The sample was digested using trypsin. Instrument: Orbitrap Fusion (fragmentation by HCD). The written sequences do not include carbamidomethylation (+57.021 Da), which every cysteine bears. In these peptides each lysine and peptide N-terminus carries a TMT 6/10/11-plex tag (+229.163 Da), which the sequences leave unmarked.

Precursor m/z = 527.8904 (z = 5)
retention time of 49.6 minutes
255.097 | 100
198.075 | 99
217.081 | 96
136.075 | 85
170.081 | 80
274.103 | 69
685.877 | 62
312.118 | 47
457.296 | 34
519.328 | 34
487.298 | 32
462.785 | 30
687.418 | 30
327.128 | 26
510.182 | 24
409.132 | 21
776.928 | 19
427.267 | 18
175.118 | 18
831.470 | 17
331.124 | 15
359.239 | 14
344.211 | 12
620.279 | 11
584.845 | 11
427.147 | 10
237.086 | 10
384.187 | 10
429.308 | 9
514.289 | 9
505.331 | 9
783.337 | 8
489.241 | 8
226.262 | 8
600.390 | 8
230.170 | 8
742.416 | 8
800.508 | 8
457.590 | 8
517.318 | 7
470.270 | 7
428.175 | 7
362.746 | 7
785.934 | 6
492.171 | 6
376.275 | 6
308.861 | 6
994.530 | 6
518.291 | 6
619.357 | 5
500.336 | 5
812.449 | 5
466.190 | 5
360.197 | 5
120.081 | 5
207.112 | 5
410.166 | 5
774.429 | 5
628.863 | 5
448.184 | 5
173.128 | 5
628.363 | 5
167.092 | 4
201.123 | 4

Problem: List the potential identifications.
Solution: KHEALMSDLSAYGSSIQALR 99%

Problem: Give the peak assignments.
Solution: {"136.075": "immonium Y", "685.877": "b8^2", "519.328": "b5^2", "487.298": "y4", "462.785": "b4^2", "687.418": "y6", "776.928": "b10-18^2", "427.267": "b3^2", "175.118": "y1", "831.470": "y8", "359.239": "y3", "344.211": "y6^2", "584.845": "b6^2", "230.170": "intact tag", "742.416": "b9^2", "457.590": "b8^3", "470.270": "y4-17", "362.746": "b2^2", "785.934": "b10^2", "308.861": "b4^3", "994.530": "y9", "619.357": "b7-18^2", "812.449": "b11-18^2", "628.863": "b7^2 iso1", "628.363": "b7^2"}

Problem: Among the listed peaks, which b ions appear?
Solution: b2, b3, b4, b5, b6, b7, b8, b9 and b10.

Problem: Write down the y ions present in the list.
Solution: y1, y3, y4, y6, y8 and y9.

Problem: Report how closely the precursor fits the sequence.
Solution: The error is -1.9 ppm, given a calculated m/z of 527.8914.

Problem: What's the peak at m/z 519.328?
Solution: What appears at m/z 519.328 is b5^2, namely the first 5 residues (KHEAL), charge 2+.